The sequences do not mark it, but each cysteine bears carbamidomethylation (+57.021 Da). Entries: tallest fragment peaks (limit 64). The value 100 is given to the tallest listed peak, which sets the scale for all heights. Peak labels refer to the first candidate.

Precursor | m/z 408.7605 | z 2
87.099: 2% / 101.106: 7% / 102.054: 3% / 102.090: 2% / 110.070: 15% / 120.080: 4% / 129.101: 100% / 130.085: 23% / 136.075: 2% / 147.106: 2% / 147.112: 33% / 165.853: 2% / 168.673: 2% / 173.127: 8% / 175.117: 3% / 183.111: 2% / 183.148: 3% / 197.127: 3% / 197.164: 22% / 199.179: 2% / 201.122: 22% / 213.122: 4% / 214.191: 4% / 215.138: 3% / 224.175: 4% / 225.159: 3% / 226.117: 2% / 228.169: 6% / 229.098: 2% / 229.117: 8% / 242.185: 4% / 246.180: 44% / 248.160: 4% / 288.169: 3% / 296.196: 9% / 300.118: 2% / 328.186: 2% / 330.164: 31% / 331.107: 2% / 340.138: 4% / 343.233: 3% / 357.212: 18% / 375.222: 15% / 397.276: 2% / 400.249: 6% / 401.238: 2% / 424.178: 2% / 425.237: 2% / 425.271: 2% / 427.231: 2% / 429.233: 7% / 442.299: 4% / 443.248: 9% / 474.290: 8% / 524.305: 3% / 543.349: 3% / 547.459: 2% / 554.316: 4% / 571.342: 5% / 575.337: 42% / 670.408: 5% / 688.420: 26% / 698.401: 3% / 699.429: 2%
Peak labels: [(101.106, "a1"), (102.054, "E immonium"), (129.101, "y1-H2O"), (130.085, "y1-NH3"), (147.112, "y1"), (173.127, "internal TV-CO"), (183.111, "internal TV-H2O"), (197.127, "internal IT-H2O"), (201.122, "internal TV"), (214.191, "a2"), (215.138, "internal IT"), (224.175, "b2-H2O"), (225.159, "b2-NH3"), (228.169, "y2-H2O"), (229.117, "internal VE"), (242.185, "b2"), (246.180, "y2"), (288.169, "y5++"), (328.186, "internal VEV"), (330.164, "internal TVE"), (343.233, "b3"), (357.212, "y3-H2O"), (375.222, "y3"), (400.249, "prec-NH3++"), (425.271, "b4-NH3"), (429.233, "internal TVEV"), (442.299, "b4"), (443.248, "internal ITVE"), (474.290, "y4"), (543.349, "a5"), (554.316, "b5-NH3"), (571.342, "b5"), (575.337, "y5"), (670.408, "b6"), (688.420, "y6")]
First choice: KITVEVK
Conf.: 99%
Molecular formula: C37H69N9O11; Theoretical neutral mass: 815.5117 Da; Matched intensity: 81%; Source protein: YicC family protein (Fjoh_0741, A5FLY7); Position in protein: 19-25; Neutral mass: 815.506 Da

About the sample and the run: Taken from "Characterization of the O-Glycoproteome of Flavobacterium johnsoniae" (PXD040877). The biological source of the sample is Flavobacterium johnsoniae UW101. Proteins were cut into peptides with trypsin. The instrument in this experiment was Orbitrap Fusion Lumos.